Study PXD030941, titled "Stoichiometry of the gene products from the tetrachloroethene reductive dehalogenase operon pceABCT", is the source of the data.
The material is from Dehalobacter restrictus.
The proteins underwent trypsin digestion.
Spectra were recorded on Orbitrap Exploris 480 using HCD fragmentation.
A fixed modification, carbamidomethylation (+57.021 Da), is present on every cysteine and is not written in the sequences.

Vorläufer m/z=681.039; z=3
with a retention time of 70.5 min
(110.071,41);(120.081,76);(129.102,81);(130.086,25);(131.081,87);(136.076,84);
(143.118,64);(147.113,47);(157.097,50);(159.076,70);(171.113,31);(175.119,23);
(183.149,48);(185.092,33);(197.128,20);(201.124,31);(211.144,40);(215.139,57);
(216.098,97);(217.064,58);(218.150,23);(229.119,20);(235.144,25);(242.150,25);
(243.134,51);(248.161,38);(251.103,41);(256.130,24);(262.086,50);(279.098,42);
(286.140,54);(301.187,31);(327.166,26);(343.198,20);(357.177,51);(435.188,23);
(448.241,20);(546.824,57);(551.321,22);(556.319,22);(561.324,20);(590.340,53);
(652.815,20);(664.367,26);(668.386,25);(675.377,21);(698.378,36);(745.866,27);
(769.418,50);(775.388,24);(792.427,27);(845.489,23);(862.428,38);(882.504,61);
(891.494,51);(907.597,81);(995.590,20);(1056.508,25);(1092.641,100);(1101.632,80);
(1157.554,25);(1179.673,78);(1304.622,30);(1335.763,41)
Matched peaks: 110.071 (imm(H)), 129.102 (y1-H2O), 130.086 (y1-NH3), 131.081 (a2), 136.076 (imm(Y)), 143.118 (int GL-CO), 147.113 (y1), 157.097 (int VG), 159.076 (b2), 171.113 (int GL), 183.149 (int PI-CO), 185.092 (int SP), 201.124 (int LD-CO), 211.144 (int PI), 216.098 (b3), 229.119 (int LD), 242.150 (int AGL), 248.161 (y2), 251.103 (int DY-CO), 279.098 (int DY), 286.140 (int GLD), 343.198 (int VGVS), 357.177 (int AGLD), 435.188 (int DYVG), 448.241 (y4), 546.824 (y10 2+), 561.324 (y5), 590.340 (y11 2+), 668.386 (y13 2+), 698.378 (y6), 769.418 (y7), 862.428 (b9), 882.504 (y8), 995.590 (y9), 1092.641 (y10), 1179.673 (y11), 1335.763 (y13)
Top candidate: SAGLDYVGVSPILAHLAETK
Chance of being right: 0.99
Alternative assignments: nothing close
Monoisotopic mass: 2040.0892 Da
Bonds covered: 13 of 19
Protein's organism: Dehalobacter restrictus
Peptide ends: one end was not made by the enzyme
Order not shown by the fragments: S1-A2, L4-V7, G8-V9, A17-E18